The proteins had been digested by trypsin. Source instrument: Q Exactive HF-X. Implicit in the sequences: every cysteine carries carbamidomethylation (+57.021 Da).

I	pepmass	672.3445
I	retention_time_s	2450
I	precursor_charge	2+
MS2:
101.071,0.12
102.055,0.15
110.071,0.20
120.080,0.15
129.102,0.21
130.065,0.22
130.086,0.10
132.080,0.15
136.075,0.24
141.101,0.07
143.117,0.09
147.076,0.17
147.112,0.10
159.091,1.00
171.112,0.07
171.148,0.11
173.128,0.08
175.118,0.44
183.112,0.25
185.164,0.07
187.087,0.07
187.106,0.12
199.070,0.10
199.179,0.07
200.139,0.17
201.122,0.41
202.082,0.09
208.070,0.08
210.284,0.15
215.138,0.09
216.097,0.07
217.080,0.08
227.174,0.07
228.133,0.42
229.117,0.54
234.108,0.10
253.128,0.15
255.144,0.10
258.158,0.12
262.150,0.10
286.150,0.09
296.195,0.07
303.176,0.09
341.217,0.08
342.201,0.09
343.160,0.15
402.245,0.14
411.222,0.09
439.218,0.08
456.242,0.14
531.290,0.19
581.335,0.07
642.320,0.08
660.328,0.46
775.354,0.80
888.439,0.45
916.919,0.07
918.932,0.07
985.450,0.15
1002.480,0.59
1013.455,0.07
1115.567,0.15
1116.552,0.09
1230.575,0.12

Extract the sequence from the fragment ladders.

In neutral form, the 2+ precursor at m/z 672.3445 has a mass of 1342.674 Da.

Stepping through the y ions from the C-terminus, beginning from water plus a proton (19.018):
y1 175.118: +156.100 = R
y2 303.176: +128.058 = Q
y3 402.245: +99.069 = V
y4 531.290: +129.045 = E
y5 660.328: +129.038 = E
y6 775.354: +115.026 = D
y7 888.439: +113.085 = L/I
y8 1002.480: +114.041 = N
y9 1115.567: +113.087 = L/I
Step from the last y ion to MH+: 228.11 = maybe D + L/I, or E + V; order not shown

Beginning at a proton (1.007), read the b ions from the N-terminus:
b2 229.117: +228.110 = maybe D + L/I, or E + V, or M + P; order not shown
b3 342.201: +113.084 = L/I
b4 456.242: +114.041 = N

Partial sequence: {228.110}LNLDEEVQR. I and L are not distinguished.

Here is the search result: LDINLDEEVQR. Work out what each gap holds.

Gap 228.110 -> LD (228.111)
The peptide's calculated mass is 1342.673 Da.

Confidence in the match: 0.99
Fragment assignments: 101.071 imm(Q); 102.055 imm(E); 175.118 y1; 200.139 IN-CO internal; 201.122 a2; 228.133 IN internal; 229.117 b2; 286.150 y2-NH3; 303.176 y2; 341.217 INL internal; 342.201 b3; 343.160 DIN internal; 402.245 y3; 439.218 b4-NH3; 456.242 b4; 531.290 y4; 642.320 y5-H2O; 660.328 y5; 775.354 y6; 888.439 y7; 985.450 y8-NH3; 1002.480 y8; 1115.567 y9